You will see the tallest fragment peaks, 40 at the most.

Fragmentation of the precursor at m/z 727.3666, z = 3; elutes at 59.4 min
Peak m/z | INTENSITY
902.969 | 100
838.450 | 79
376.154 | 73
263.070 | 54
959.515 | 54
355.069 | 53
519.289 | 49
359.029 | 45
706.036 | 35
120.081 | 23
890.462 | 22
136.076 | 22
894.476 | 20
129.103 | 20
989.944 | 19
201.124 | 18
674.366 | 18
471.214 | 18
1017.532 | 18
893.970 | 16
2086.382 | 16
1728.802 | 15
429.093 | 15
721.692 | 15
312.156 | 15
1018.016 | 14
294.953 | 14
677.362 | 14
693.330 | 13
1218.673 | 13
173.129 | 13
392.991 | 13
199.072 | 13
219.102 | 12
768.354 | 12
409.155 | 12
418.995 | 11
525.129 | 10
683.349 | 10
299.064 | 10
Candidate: M(ox)DLESQIESLKEELGSLSR
Probability correct: 90%
Molecular formula: C90H154N24O36S
Calculated mass: 2179.0678 Da
Mass error: +4.6 ppm
Matched intensity: 60%
Bond coverage: 7 of 18
Species: Homo sapiens
Measured neutral mass: 2179.078 Da
Residues the ladder does not order: M1-D2, S5-I7, S9-K11, E12-L14, G15-R19
Assignments: y5 = 519.29, y8 = 890.46, y11 = 1218.67, y12++ = 674.37, y15++ = 838.45, y16++ = 902.97, y17++ = 959.52, b2 = 263.07, b3 = 376.15, y16-H2O++ = 893.97, b2-CH4SO = 199.07, b3-CH4SO = 312.16, prec-CH4SO+++ = 706.04, prec-NH3+++ = 721.69, int SL-CO = 173.13, int SL = 201.12, y16-H2O++ iso1 = 894.48

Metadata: The material is from Homo sapiens. The protease here was trypsin. Spectra were acquired by HCD fragmentation.